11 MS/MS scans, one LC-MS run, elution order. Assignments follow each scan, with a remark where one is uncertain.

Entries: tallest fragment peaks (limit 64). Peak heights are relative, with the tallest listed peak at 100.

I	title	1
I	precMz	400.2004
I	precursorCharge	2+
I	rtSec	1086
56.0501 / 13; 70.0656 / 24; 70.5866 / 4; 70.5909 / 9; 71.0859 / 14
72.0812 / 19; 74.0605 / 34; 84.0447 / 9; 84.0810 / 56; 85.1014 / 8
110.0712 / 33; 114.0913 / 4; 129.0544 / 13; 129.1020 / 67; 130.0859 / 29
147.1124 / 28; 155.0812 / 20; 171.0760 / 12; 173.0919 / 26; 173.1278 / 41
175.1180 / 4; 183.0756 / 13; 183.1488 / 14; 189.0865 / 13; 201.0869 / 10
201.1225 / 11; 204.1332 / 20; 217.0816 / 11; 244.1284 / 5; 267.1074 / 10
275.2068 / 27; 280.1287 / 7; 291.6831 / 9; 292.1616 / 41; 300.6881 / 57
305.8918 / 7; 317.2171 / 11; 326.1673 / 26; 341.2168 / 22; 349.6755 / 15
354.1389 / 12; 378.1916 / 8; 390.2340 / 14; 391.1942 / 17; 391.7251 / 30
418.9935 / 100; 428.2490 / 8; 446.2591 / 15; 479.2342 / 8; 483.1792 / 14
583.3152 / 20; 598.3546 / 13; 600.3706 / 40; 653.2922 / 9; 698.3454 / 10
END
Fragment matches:
m/z 147.1124: y1 +K
m/z 204.1332: y2 +G
m/z 317.2171: y3 +L
m/z 446.2591: y4 +E
m/z 583.3152: y5 +H
m/z 292.1616: y5²⁺
m/z 698.3454: y6 +D
m/z 349.6755: y6²⁺
m/z 217.0816: b2 +TD
m/z 354.1389: b3 +H
m/z 483.1792: b4 +E
m/z 653.2922: b6 +LG
m/z 129.1020: y1-H2O
m/z 130.0859: y1-NH3
m/z 428.2490: y4-H2O
m/z 74.0605: a1
m/z 189.0865: a2
m/z 391.1942: precursor-H2O²⁺
m/z 84.0447: immonium E-H2O
m/z 84.0810: immonium K-NH3
m/z 110.0712: immonium H
Shortlist:
1. TDHELGK [0.99]
Chemical formula: C33H54N10O13 | Matched intensity: 42% | Organism: Homo sapiens | Observed mass: 798.386 Da

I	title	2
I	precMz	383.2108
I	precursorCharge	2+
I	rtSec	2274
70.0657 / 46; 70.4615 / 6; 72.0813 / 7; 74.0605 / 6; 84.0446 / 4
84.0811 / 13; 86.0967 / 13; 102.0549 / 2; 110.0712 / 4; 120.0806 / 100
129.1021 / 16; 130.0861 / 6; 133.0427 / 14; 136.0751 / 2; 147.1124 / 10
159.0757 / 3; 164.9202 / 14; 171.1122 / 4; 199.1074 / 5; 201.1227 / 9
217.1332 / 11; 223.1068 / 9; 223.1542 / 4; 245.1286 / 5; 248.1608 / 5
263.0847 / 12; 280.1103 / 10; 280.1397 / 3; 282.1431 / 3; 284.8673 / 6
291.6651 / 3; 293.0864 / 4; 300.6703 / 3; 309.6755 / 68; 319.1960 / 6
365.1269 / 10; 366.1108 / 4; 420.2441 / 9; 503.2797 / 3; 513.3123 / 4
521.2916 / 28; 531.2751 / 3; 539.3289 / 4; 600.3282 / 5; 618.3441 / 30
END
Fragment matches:
m/z 147.1124: y1 +K
m/z 248.1608: y2 +T
m/z 319.1960: y3 +A
m/z 420.2441: y4 +T
m/z 521.2916: y5 +T
m/z 618.3441: y6 +P
m/z 309.6755: y6²⁺
m/z 245.1286: b2 +FP
m/z 129.1021: y1-H2O
m/z 130.0861: y1-NH3
m/z 503.2797: y5-H2O
m/z 600.3282: y6-H2O
m/z 300.6703: y6-H2O²⁺
m/z 217.1332: a2
m/z 171.1122: internal PT-CO
m/z 199.1074: internal PT
m/z 70.0657: immonium P
m/z 74.0605: immonium T
m/z 84.0811: immonium K-NH3
m/z 120.0806: immonium F
Shortlist:
1. FPTTATK [0.99]
Chemical formula: C35H56N8O11 | Matched intensity: 71% | Organism: Homo sapiens | Observed mass: 764.407 Da

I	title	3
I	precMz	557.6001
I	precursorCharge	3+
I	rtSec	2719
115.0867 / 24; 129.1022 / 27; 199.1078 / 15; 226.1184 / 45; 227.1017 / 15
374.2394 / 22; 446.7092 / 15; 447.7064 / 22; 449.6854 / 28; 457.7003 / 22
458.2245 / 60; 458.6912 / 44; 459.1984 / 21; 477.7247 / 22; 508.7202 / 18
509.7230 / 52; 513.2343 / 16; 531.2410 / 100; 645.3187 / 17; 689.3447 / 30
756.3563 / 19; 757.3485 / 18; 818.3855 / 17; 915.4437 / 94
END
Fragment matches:
m/z 374.2394: y4
m/z 689.3447: y7 +EAD
m/z 818.3855: y8 +E
m/z 915.4437: y9 +P
m/z 458.2245: y9²⁺
m/z 531.2410: b5
m/z 756.3563: b7 +PQ
m/z 129.1022: y1-H2O
m/z 513.2343: b5-H2O
m/z 199.1078: internal PE-CO
m/z 226.1184: internal PQ
m/z 227.1017: internal PE
Shortlist:
1. KEASDPQPEEADGGLK [0.90]
Chemical formula: C69H111N19O29 | Matched intensity: 60% | Organism: Homo sapiens | Observed mass: 1669.778 Da

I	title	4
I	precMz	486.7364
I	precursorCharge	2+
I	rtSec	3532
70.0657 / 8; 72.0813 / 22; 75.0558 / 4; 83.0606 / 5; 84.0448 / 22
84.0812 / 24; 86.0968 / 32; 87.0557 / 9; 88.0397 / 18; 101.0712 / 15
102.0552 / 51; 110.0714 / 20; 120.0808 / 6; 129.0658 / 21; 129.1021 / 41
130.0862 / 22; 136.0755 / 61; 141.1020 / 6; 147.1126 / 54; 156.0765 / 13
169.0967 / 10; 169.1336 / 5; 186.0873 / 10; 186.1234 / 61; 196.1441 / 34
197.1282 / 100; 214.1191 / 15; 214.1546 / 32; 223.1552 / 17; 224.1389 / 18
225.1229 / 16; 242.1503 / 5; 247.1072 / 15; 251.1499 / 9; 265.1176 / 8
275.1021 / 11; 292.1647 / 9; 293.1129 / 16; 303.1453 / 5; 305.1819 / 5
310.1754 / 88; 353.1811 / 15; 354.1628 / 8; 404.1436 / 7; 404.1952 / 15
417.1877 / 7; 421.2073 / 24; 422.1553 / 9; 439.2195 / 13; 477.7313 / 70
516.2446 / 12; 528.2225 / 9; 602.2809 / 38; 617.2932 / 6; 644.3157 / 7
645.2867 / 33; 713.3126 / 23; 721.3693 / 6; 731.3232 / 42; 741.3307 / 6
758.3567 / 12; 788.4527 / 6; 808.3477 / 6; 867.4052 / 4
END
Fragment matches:
m/z 147.1126: y1 +K
m/z 310.1754: y2 +Y
m/z 439.2195: y3 +E
m/z 602.2809: y4 +Y
m/z 731.3232: y5 +E
m/z 242.1503: b2 +QI
m/z 129.1021: y1-H2O
m/z 130.0862: y1-NH3
m/z 292.1647: y2-H2O
m/z 421.2073: y3-H2O
m/z 713.3126: y5-H2O
m/z 224.1389: b2-H2O
m/z 225.1229: b2-NH3
m/z 353.1811: b3-H2O
m/z 354.1628: b3-NH3
m/z 516.2446: b4-H2O
m/z 645.2867: b5-H2O
m/z 808.3477: b6-H2O
m/z 101.0712: a1
m/z 214.1546: a2
m/z 477.7313: precursor-H2O²⁺
m/z 265.1176: internal EY-CO
m/z 275.1021: internal EY-H2O
m/z 293.1129: internal EY
m/z 404.1436: internal EYE-H2O
m/z 422.1553: internal EYE
m/z 84.0448: immonium E-H2O
m/z 84.0812: immonium K-NH3
m/z 86.0968: immonium L/I
m/z 102.0552: immonium E
m/z 136.0755: immonium Y
Shortlist:
1. QIEYEYK [0.99]
Chemical formula: C45H65N9O15 | Matched intensity: 62% | Organism: Homo sapiens | Observed mass: 971.458 Da

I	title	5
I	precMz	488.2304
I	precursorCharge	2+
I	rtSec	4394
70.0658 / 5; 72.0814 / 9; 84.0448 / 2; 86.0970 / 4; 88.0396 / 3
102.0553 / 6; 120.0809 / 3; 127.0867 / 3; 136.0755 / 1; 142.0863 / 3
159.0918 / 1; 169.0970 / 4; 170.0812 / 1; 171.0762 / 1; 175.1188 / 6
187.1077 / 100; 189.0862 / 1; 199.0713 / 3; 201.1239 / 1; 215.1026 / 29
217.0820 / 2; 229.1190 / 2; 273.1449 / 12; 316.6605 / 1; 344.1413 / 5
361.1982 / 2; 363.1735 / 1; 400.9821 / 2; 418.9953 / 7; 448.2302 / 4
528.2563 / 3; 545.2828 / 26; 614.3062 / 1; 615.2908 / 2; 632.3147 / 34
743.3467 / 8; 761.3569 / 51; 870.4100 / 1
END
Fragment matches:
m/z 175.1188: y1 +R
m/z 361.1982: y2 +W
m/z 448.2302: y3 +S
m/z 545.2828: y4 +P
m/z 273.1449: y4²⁺
m/z 632.3147: y5 +S
m/z 316.6605: y5²⁺
m/z 761.3569: y6 +E
m/z 215.1026: b2 +DV
m/z 344.1413: b3 +E
m/z 528.2563: y4-NH3
m/z 614.3062: y5-H2O
m/z 615.2908: y5-NH3
m/z 743.3467: y6-H2O
m/z 88.0396: a1
m/z 187.1077: a2
m/z 189.0862: internal ES-CO
m/z 199.0713: internal ES-H2O
m/z 201.1239: internal VE-CO
m/z 217.0820: internal ES
m/z 229.1190: internal VE
m/z 70.0658: immonium P
m/z 72.0814: immonium V
m/z 84.0448: immonium E-H2O
m/z 102.0553: immonium E
m/z 159.0918: immonium W
Shortlist:
1. DVESPSWR [0.99]
Chemical formula: C42H62N12O15 | Matched intensity: 91% | Organism: Homo sapiens | Observed mass: 974.446 Da

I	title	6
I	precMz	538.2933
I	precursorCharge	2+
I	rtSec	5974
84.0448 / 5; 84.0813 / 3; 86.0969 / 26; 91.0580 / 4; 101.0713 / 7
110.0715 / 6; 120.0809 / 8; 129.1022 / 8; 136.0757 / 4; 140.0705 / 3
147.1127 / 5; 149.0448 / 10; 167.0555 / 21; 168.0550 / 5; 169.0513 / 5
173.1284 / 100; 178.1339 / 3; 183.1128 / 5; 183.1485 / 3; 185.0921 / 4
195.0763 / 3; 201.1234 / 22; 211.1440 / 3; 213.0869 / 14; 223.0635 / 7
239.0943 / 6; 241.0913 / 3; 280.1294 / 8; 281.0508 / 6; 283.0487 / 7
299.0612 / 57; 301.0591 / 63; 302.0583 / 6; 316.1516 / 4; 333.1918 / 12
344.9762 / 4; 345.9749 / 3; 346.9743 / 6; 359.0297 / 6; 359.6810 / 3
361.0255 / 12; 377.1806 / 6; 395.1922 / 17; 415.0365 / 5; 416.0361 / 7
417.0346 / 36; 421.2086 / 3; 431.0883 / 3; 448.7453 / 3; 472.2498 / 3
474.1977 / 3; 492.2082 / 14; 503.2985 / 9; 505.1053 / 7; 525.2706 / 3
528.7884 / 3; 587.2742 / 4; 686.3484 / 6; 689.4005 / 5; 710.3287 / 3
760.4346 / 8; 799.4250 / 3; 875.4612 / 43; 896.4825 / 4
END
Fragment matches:
m/z 147.1127: y1 +K
m/z 760.4346: y6
m/z 875.4612: y7 +D
m/z 201.1234: b2 +SL
m/z 316.1516: b3 +D
m/z 129.1022: y1-H2O
m/z 183.1128: b2-H2O
m/z 525.2706: b5-H2O
m/z 173.1284: a2
m/z 84.0813: immonium K-NH3
m/z 86.0969: immonium L/I
Shortlist:
1. SLDNIWISK [0.90]
Chemical formula: C49H78N12O15 | Matched intensity: 33% | Organism: Homo sapiens | Observed mass: 1074.572 Da

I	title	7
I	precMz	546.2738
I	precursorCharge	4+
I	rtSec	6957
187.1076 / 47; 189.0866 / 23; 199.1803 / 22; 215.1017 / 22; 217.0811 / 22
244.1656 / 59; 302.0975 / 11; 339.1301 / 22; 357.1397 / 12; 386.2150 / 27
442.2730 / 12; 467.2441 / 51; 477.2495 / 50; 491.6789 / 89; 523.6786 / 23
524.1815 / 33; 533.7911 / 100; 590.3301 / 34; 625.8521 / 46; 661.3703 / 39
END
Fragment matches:
m/z 386.2150: y3 +NPR
m/z 477.2495: y8²⁺
m/z 533.7911: y9²⁺ +I
m/z 590.3301: y10²⁺ +I
m/z 625.8521: y11²⁺ +A
m/z 661.3703: y12²⁺ +A
m/z 217.0811: b2 +SE
m/z 189.0866: a2
Shortlist:
1. SESEVEEAAAIIAQRPDNPR [0.90]
Chemical formula: C90H148N28O35 | Matched intensity: 46% | Organism: Homo sapiens | Observed mass: 2181.066 Da

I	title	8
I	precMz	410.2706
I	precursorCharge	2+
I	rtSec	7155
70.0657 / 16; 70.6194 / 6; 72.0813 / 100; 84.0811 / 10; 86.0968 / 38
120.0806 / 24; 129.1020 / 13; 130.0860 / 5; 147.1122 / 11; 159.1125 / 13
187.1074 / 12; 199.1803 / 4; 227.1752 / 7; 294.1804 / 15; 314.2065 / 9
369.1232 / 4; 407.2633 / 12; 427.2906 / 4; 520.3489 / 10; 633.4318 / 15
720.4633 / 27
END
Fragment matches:
m/z 147.1122: y1 +K
m/z 294.1804: y2 +F
m/z 407.2633: y3 +L
m/z 520.3489: y4 +L
m/z 633.4318: y5 +I
m/z 720.4633: y6 +S
m/z 187.1074: b2 +VS
m/z 129.1020: y1-H2O
m/z 130.0860: y1-NH3
m/z 159.1125: a2
m/z 199.1803: internal IL-CO
m/z 227.1752: internal IL
m/z 314.2065: internal SIL
m/z 427.2906: internal SILL
m/z 72.0813: immonium V
m/z 84.0811: immonium K-NH3
m/z 86.0968: immonium L/I
m/z 120.0806: immonium F
Shortlist:
1. VSILLFK [0.99]
Chemical formula: C41H70N8O9 | Matched intensity: 93% | Observed mass: 818.527 Da

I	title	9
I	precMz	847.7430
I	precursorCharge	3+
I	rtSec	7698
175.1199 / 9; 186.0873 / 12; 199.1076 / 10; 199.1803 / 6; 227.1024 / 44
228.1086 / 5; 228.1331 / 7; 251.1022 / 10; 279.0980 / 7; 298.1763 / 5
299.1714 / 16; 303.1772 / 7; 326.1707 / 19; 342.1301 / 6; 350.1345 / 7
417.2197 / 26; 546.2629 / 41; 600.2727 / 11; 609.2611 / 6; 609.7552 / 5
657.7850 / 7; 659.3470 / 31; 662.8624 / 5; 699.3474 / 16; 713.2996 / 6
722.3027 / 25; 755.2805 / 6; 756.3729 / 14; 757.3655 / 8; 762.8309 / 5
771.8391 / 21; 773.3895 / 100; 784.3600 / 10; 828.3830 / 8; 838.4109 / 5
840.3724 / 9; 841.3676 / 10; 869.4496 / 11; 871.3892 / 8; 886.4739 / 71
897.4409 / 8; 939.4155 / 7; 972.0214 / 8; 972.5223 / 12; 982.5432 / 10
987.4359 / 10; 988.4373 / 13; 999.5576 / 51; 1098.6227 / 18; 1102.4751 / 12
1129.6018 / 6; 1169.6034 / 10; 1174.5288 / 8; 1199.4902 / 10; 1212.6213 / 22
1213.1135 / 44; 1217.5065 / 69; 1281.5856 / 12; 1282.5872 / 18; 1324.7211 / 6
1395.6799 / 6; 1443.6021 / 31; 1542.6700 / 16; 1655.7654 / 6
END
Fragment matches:
m/z 175.1199: y1 +R
m/z 303.1772: y2 +Q
m/z 417.2197: y3 +N
m/z 546.2629: y4 +E
m/z 659.3470: y5 +I
m/z 773.3895: y6 +N
m/z 886.4739: y7 +L
m/z 999.5576: y8 +L
m/z 1098.6227: y9 +V
m/z 1324.7211: y11 +PE
m/z 662.8624: y11²⁺
m/z 279.0980: b2 +DY
m/z 350.1345: b3 +A
m/z 600.2727: b5 +LH
m/z 699.3474: b6 +V
m/z 756.3729: b7 +G
m/z 871.3892: b8 +D
m/z 1102.4751: b11 +GSS
m/z 1217.5065: b12 +D
m/z 609.2611: b12²⁺
m/z 657.7850: b13²⁺ +P
m/z 1443.6021: b14 +E
m/z 722.3027: b14²⁺
m/z 1542.6700: b15 +V
m/z 771.8391: b15²⁺
m/z 1655.7654: b16 +L
m/z 828.3830: b16²⁺
m/z 869.4496: y7-NH3
m/z 982.5432: y8-NH3
m/z 1199.4902: b12-H2O
m/z 713.2996: b14-H2O²⁺
m/z 762.8309: b15-H2O²⁺
m/z 251.1022: a2
m/z 199.1076: internal PE-CO
m/z 227.1024: internal PE
m/z 228.1331: internal LN
m/z 326.1707: internal PEV
m/z 342.1301: internal DPE
Shortlist:
1. DYALHVGDGSSDPEVLLNIENQR [0.99]
Chemical formula: C108H169N31O40 | Matched intensity: 73% | Organism: Homo sapiens | Observed mass: 2540.207 Da

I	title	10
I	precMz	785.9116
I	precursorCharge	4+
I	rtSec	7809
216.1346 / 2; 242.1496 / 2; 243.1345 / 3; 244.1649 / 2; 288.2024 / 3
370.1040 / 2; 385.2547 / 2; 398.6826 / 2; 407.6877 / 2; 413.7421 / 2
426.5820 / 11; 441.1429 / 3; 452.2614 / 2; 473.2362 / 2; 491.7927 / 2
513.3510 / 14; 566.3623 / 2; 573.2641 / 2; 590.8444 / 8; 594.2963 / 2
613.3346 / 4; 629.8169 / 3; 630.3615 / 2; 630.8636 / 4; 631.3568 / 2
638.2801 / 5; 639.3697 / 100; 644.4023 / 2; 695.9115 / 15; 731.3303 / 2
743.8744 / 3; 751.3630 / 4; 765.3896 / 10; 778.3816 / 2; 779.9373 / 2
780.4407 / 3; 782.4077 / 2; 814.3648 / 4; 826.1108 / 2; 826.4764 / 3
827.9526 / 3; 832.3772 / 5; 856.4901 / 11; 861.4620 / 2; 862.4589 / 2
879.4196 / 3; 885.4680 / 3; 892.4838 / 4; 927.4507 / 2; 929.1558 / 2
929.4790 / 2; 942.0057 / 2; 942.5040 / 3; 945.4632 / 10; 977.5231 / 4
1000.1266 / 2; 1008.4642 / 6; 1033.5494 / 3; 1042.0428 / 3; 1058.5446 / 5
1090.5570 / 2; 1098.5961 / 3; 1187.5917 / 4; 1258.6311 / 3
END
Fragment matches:
m/z 892.4838: y16²⁺
m/z 942.0057: y17²⁺ +V
m/z 977.5231: y18²⁺ +A
m/z 1042.0428: y19²⁺ +E
m/z 1058.5446: b10
m/z 1187.5917: b11 +E
m/z 594.2963: b11²⁺
m/z 1258.6311: b12 +A
m/z 629.8169: b12²⁺
m/z 1033.5494: y19-NH3²⁺
m/z 942.5040: y17²⁺ isotope
Shortlist:
1. SLEEEKAAVTEAVRALLANQDSGEVQQVR [0.60]
2. other [0.40]
Observed mass: 3139.617 Da

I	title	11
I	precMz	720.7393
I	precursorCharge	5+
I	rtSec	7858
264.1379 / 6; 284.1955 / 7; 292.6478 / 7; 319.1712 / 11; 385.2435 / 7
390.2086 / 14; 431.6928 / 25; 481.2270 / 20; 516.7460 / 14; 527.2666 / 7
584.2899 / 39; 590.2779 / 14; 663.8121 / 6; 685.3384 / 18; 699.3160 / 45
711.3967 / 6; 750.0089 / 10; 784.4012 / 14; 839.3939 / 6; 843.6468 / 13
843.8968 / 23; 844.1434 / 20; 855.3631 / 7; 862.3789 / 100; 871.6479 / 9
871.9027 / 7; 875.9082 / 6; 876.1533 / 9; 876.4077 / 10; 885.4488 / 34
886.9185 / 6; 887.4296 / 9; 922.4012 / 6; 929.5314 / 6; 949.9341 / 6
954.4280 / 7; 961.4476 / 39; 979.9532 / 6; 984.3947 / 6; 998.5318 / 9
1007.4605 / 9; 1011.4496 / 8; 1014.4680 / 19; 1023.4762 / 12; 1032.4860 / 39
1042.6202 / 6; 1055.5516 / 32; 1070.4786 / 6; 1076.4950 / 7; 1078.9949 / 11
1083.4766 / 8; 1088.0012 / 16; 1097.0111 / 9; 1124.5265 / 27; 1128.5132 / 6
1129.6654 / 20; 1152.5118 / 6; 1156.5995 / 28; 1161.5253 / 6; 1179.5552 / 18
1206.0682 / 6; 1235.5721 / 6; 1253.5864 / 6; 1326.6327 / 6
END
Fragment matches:
m/z 319.1712: y3 +GSR
m/z 390.2086: y4 +A
m/z 527.2666: y5 +H
m/z 264.1379: y5²⁺
m/z 584.2899: y6 +G
m/z 292.6478: y6²⁺
m/z 699.3160: y7 +D
m/z 862.3789: y8 +Y
m/z 431.6928: y8²⁺
m/z 961.4476: y9 +V
m/z 481.2270: y9²⁺
m/z 1032.4860: y10 +A
m/z 516.7460: y10²⁺
m/z 1179.5552: y11 +F
m/z 590.2779: y11²⁺
m/z 1326.6327: y12 +F
m/z 663.8121: y12²⁺
m/z 922.4012: y16²⁺
m/z 1007.4605: y18²⁺ +GL
m/z 750.0089: y20³⁺ +PH
m/z 1083.4766: b10
m/z 1014.4680: y10-H2O
m/z 1128.5132: b21-H2O²⁺
Shortlist:
1. VEMEDAHTAVVGIPHGLEDWSFFAVYDGHAGSR [0.90]
Chemical formula: C161H231N43O50S | Matched intensity: 50% | Organism: Homo sapiens | Observed mass: 3598.660 Da

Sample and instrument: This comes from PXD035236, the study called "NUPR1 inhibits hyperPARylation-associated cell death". The sample under study is from Homo sapiens. Sample details: strain: MiaPaCa-2; material: cell lysate immunoprecipitate; genotype: Flag-NUPR1 overexpression; treatment: control (complete DMEM); time: 24 h; extract: anti-Flag immunoprecipitation. Proteolysis was carried out with trypsin. Measured on Q Exactive Plus (HCD).